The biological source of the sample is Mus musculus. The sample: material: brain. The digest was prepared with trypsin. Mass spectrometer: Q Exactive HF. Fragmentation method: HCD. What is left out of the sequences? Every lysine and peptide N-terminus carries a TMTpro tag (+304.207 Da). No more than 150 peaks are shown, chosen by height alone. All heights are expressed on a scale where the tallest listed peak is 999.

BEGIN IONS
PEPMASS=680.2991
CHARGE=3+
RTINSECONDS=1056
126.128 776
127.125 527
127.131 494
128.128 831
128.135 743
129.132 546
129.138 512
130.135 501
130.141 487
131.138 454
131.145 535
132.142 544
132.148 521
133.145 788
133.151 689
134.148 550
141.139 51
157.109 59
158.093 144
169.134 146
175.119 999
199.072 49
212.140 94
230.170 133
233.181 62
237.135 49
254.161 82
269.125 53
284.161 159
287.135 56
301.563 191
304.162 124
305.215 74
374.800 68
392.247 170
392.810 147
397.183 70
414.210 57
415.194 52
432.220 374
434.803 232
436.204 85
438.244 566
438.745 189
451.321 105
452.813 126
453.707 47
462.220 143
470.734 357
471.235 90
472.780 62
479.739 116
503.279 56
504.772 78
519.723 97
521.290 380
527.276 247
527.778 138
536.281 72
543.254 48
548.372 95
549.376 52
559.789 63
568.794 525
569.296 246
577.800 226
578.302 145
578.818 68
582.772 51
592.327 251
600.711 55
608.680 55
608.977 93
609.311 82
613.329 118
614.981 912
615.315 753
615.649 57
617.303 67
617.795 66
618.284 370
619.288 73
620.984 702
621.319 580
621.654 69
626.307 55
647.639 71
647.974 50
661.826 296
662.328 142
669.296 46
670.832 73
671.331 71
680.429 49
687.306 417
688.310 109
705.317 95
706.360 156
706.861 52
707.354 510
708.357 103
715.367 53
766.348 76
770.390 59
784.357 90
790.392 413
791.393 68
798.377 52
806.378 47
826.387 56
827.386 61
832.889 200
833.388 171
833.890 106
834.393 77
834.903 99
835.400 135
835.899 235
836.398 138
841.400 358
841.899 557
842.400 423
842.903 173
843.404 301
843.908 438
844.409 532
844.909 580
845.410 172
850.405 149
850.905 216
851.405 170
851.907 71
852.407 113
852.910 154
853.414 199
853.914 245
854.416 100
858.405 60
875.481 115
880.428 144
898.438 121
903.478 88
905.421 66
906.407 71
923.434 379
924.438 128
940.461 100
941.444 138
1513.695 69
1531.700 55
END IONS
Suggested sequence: SEADT(+79.97)LPRS(+79.97)GEQER (prob. 0.99)
Formula: C70[13C]7H130N22[15N]2O36P2
Theoretical neutral mass: 2037.8730 Da
From protein: Hepatic and glial cell adhesion molecule (Hepacam, Q640R3)
Residues: 293-306
Taxon: Mus musculus
Neutral mass: 2037.875 Da
Order taken from the database: T5-L6, P7-S9, G10-E11
Ion assignments: reporter = 126.128, reporter = 127.125, reporter = 127.131, reporter = 128.128, reporter = 128.135, reporter = 129.132, reporter = 129.138, reporter = 130.135, reporter = 130.141, reporter = 131.138, reporter = 131.145, reporter = 132.142, reporter = 132.148, reporter = 133.145, reporter = 133.151, reporter = 134.148, y1-18 = 157.109, y1-17 = 158.093, y1 = 175.119, y2-17 = 287.135, y2 = 304.162, cleaved tag = 305.215, b1 = 392.247, y3-18 = 414.210, y3-17 = 415.194, y3 = 432.220, y8-98(2+) = 470.734, y8-98(2+) 13C = 471.235, b2-18 = 503.279, y8(2+) = 519.723, b2 = 521.290, y9-98(2+) = 527.276, y9-98(2+) 13C = 527.778, y4-18 = 543.254, b8-98(2+) = 578.818, b3 = 592.327, y5 = 618.284, y5 13C = 619.288, p-98(3+) = 647.639, p-98(3+) 13C = 647.974, y6-98 = 687.306, y6-98 13C = 688.310, b4 = 707.354, b4 13C = 708.357, b5-98 = 790.392, b5-98 13C = 791.393, b6-98 = 903.478, y8-98 = 940.461